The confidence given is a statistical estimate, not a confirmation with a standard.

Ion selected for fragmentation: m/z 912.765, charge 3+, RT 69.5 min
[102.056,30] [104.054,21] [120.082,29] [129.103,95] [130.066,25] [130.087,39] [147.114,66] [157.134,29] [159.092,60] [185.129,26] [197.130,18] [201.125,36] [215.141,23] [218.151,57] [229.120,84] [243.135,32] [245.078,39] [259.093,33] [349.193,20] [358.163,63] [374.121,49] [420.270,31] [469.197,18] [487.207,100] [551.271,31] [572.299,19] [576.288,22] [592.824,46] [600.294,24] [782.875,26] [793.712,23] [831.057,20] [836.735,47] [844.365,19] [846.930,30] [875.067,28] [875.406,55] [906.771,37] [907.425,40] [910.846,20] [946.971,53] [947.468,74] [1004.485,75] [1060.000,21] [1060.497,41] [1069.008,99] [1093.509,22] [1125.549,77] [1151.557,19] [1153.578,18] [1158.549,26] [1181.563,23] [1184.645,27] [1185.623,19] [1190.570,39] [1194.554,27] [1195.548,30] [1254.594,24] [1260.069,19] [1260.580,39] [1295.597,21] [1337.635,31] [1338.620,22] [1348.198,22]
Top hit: LDEELEDAEKNLGESEIRDAMMAK (99%)
Mods: none
Theoretical neutral mass: 2735.2630 Da
Explained intensity: 77%
Cleavages seen: 15 of 23
Species: Homo sapiens
Stretches of unproven order: A8-E9, N11-L12, G13-E14, S15-D19, A20-M21
Fragment annotation: y1 147.114 | y2 218.151 | y3 349.193 | y5 551.271 | y10 1151.557 | y10²⁺ 576.288 | y12 1337.635 | y14²⁺ 782.875 | y15²⁺ 846.930 | y17²⁺ 946.971 | y18²⁺ 1004.485 | y19²⁺ 1069.008 | y20²⁺ 1125.549 | y21³⁺ 793.712 | y22²⁺ 1254.594 | y22³⁺ 836.735 | y23³⁺ 875.067 | b2 229.120 | b3 358.163 | b4 487.207 | b5 600.294 | b7 844.365 | b19²⁺ 1093.509 | b21²⁺ 1194.554 | b22²⁺ 1260.069 | b23²⁺ 1295.597 | y1-H2O 129.103 | y1-NH3 130.087 | y19-H2O²⁺ 1060.000 | y19-NH3²⁺ 1060.497 | y21-NH3²⁺ 1181.563 | b4-H2O 469.197 | a2 201.125 | a5 572.299 | precursor-H2O³⁺ 906.771 | internal EL-CO 215.141 | internal EL 243.135 | internal DE 245.078 | internal EE 259.093 | internal DEE 374.121 | imm E 102.056 | imm M 104.054 | y23³⁺ isotope 875.406 | y17²⁺ isotope 947.468 | b22²⁺ isotope 1260.580

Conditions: This sample is of Homo sapiens origin. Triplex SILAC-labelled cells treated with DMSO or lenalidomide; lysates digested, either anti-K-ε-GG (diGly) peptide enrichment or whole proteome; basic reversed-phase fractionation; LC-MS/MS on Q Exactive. Recorded for this sample: extract: whole proteome; method: triplex SILAC (light/medium/heavy), basic reversed-phase fractionation, Q Exactive; silac mix: light DMSO, medium lenalidomide 1 uM, heavy lenalidomide 10 uM; fraction: 15. Proteolysis was carried out with trypsin. Precursors were fragmented using HCD.